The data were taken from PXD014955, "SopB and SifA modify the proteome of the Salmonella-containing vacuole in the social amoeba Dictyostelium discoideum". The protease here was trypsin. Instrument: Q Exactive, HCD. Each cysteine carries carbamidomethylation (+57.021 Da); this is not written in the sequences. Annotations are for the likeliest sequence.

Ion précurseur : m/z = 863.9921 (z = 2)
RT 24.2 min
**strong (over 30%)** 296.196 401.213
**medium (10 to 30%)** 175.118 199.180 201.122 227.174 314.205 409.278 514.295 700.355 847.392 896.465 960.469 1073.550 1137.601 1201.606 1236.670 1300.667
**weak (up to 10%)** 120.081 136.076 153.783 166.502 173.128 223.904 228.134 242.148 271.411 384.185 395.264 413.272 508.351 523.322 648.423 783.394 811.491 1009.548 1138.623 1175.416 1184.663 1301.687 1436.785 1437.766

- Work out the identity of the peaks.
  y1 +R (175.12), y3 +PE (401.21), y4 +I (514.30), y6 +GE (700.36), y7 +M(+15.99) (847.39), y8 +L (960.47), y9 +L (1073.55), y10 +Q (1201.61), b2 +LL (227.17), b3 +S (314.21), y3-NH3 (384.19), y7-CH4SO (783.39), b3-H2O (296.20), b4-H2O (409.28), b5-H2O (508.35), a2 (199.18), internal LS-CO (173.13), internal LS (201.12), internal VQ (228.13), internal QL (242.15), internal LSIV (413.27)

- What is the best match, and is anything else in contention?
  LLSIVQLLM(+15.99)GEIPER
Match probability: 99%

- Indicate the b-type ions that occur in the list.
  b2 and b3.

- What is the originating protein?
  26S proteasome non-ATPase regulatory subunit 3 (psmD3, Q1ZXD3, Dictyostelium discoideum), residues 299 to 313.